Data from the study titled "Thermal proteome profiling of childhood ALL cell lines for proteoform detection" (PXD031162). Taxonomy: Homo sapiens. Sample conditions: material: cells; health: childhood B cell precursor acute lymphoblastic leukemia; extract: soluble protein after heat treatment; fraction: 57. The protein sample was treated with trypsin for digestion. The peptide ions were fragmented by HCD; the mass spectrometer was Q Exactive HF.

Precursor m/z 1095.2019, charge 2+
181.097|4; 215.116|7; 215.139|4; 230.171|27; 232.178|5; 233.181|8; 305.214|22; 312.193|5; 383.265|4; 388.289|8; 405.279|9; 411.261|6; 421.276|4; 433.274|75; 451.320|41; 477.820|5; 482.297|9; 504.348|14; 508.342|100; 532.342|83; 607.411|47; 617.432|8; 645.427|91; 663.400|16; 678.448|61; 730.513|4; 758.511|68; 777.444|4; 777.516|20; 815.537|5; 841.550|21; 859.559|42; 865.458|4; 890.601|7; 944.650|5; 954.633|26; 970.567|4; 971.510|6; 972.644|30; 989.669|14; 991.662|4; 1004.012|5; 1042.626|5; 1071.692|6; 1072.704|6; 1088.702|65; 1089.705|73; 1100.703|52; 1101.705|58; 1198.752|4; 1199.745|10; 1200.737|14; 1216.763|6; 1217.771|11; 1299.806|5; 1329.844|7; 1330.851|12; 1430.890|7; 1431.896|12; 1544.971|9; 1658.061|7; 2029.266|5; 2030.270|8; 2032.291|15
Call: (tmtpro)-QVILTLQPTLVAVGK(tmtpro) at M+1
Confidence: 0.90
Explained intensity: 85% | Protein: Intercellular adhesion molecule 2 (ICAM2, P13598) | Order taken from the database: P8-T9
Fragment annotation:
int. LT: 215.139
tag ion: 305.214
int. PTL: 312.193
int. LVAV: 383.265
a(1): 405.279
int. PTLV: 411.261
b(1): 433.274
y(1): 451.320
int. PTLVA: 482.297
a(2): 504.348
y(2): 508.342
b(2): 532.342
y(3): 607.411
a(3): 617.432
b(3): 645.427
y(4): 678.448
a(4): 730.513
b(4): 758.511
y(5): 777.516
b(5)-18: 841.550
b(5): 859.559
y(6): 890.601
a(6): 944.650
b(6)-18: 954.633
b(6): 972.644
a(7): 1072.704
y(8): 1088.702
y(8) M+1: 1089.705
b(7): 1100.703
b(7) M+1: 1101.705
y(9)-18: 1198.752
y(9)-18 M+1: 1199.745
y(9): 1216.763
y(9) M+1: 1217.771
y(10): 1329.844
y(10) M+1: 1330.851
y(11): 1430.890
y(11) M+1: 1431.896